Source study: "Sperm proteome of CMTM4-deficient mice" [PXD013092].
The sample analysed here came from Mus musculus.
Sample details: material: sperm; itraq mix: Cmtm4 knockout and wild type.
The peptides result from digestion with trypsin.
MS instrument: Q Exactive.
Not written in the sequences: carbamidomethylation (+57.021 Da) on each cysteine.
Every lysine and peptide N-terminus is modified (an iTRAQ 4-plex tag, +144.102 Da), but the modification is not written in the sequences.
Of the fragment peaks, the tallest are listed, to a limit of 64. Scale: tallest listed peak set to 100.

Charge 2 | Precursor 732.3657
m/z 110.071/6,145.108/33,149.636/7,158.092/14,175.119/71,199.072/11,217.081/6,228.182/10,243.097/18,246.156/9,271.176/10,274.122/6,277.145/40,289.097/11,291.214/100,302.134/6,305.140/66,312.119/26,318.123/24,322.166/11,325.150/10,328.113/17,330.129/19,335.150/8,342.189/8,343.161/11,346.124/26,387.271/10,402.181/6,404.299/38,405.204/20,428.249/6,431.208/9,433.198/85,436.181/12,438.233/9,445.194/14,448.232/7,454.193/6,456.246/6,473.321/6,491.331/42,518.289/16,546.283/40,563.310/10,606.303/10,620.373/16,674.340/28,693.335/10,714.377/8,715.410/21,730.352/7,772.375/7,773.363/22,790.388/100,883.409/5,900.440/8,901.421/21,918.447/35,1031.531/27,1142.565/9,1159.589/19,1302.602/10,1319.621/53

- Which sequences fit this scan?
  * CQIQPSGTLCR (99%)

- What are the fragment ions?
  m/z 145.108: tag ion
m/z 158.092: y1-NH3
m/z 175.119: y1
m/z 274.122: LC internal
m/z 277.145: a1
m/z 305.140: b1
m/z 318.123: y2-NH3
m/z 335.150: y2
m/z 343.161: PSGT internal
m/z 405.204: a2
m/z 431.208: y3-NH3
m/z 433.198: b2
m/z 448.232: y3
m/z 456.246: PSGTL internal
m/z 518.289: a3
m/z 546.283: b3
m/z 606.303: y5
m/z 674.340: b4
m/z 693.335: y6
m/z 772.375: y7-H2O
m/z 773.363: y7-NH3
m/z 790.388: y7
m/z 900.440: y8-H2O
m/z 901.421: y8-NH3
m/z 918.447: y8
m/z 1031.531: y9
m/z 1142.565: y10-NH3
m/z 1159.589: y10

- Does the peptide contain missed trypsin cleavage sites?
  None were missed.

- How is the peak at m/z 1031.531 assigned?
  Identity of m/z 1031.531: y9 - the last 9 residues (IQPSGTLCR), charge 1+.